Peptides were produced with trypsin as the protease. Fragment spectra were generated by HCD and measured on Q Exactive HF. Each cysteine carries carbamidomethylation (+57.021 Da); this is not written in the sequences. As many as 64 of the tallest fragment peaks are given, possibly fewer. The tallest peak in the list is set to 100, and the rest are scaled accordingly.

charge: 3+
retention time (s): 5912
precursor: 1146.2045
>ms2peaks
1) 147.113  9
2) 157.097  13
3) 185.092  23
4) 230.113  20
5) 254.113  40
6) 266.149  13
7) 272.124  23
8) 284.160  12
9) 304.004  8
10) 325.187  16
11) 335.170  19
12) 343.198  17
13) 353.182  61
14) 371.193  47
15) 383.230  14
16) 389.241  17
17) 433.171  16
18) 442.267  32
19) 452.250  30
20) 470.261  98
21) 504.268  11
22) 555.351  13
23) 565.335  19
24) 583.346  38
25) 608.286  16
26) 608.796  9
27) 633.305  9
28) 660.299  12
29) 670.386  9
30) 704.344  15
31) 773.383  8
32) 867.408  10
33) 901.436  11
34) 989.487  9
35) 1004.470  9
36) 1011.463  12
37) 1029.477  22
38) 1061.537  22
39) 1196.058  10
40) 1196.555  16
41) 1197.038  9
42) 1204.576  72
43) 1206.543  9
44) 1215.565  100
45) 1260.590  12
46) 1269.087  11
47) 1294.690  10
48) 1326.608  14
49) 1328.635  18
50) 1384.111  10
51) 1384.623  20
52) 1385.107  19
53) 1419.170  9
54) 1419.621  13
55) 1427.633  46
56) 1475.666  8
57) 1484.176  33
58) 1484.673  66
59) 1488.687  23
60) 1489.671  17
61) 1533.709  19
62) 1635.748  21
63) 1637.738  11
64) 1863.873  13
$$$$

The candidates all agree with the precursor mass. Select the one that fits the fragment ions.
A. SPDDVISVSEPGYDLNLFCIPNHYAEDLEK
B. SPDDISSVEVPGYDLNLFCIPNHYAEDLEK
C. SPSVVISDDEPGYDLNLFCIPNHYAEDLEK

SPSVVISDDEPGYDLNLFCIPNHYAEDLEK, choice C.

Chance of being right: 99%
Ions assigned: 147.113 -> y1, 157.097 -> a2, 185.092 -> b2, 254.113 -> b3-18, 266.149 -> PSV-18 internal, 272.124 -> b3, 284.160 -> PSV internal, 325.187 -> IPN internal, 343.198 -> a4, 353.182 -> b4-18, 371.193 -> b4, 383.230 -> PSVV internal, 389.241 -> y3, 433.171 -> PGYD internal, 442.267 -> a5, 452.250 -> b5-18, 470.261 -> b5, 504.268 -> y4, 555.351 -> a6, 565.335 -> b6-18, 583.346 -> b6, 608.286 -> y10^2+, 633.305 -> y5, 660.299 -> PGYDLN internal, 670.386 -> b7, 704.344 -> y6, 867.408 -> y7, 1004.470 -> y8, 1011.463 -> b10-18, 1029.477 -> b10, 1196.058 -> y20-17^2+, 1196.555 -> y20-17^2+ isotope, 1204.576 -> y20^2+, 1215.565 -> y10, 1260.590 -> y21-17^2+, 1269.087 -> y21^2+, 1326.608 -> y22^2+, 1328.635 -> y11, 1384.111 -> y23^2+, 1384.623 -> y23^2+ isotope, 1427.633 -> y24^2+, 1475.666 -> y25-17^2+, 1484.176 -> y25^2+, 1484.673 -> y25^2+ isotope, 1488.687 -> y12, 1533.709 -> y26^2+, 1635.748 -> y13